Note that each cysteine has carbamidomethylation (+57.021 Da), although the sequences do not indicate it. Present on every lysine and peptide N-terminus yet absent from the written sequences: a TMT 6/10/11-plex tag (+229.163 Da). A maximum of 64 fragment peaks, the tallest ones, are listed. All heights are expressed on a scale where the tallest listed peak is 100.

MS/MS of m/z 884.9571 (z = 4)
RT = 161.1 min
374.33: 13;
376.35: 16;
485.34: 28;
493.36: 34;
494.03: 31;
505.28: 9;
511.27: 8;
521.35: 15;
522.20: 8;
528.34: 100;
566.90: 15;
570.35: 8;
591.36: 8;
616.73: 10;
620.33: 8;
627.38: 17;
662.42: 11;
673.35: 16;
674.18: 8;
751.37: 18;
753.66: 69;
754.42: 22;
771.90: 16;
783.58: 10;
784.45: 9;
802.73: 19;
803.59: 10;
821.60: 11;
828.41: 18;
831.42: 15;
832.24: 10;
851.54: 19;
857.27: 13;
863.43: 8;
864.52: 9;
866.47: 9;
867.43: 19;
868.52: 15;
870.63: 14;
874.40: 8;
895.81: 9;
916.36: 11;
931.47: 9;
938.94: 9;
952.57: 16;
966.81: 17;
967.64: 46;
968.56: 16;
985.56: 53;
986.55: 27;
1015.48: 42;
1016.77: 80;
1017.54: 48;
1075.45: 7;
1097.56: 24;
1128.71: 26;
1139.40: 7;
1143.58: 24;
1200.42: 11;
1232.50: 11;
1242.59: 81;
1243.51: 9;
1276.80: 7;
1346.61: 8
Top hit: DNNPVVVLENELM[Oxidation]YGVPFEFPPEAQSK [probable, 90%]
Formula: C155[13C]8H248N34[15N]2O49S | Monoisotopic mass: 3535.7951 Da | Mass error: +1.2 ppm | Share of listed intensity explained: 32% | Backbone bonds with an ion: 9 of 26 | Source protein: Pyruvate dehydrogenase E1 component subunit beta, mitochondrial (PDHB, P11177) | Precursor neutral mass: 3535.799 Da
Interpreted peaks: 376.35: y1 | 591.36: y3 | 662.42: y4 | 985.56: y7 | 493.36: y7++ | 566.90: y8++ | 753.66: y11++ | 831.42: y13++ | 967.64: b7 | 857.27: b13++ | 938.94: b14++ | 1016.77: b16++ | 751.37: b5-H2O | 851.54: b6-NH3 | 968.56: b7 iso1

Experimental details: Sampled organism(s): Homo sapiens. Sample details: fraction: 2. Protein digestion was performed with trypsin. Fragmentation by CID; spectra measured on Orbitrap Fusion Lumos. Low-resolution MS/MS; allow 0.5 m/z on fragment masses.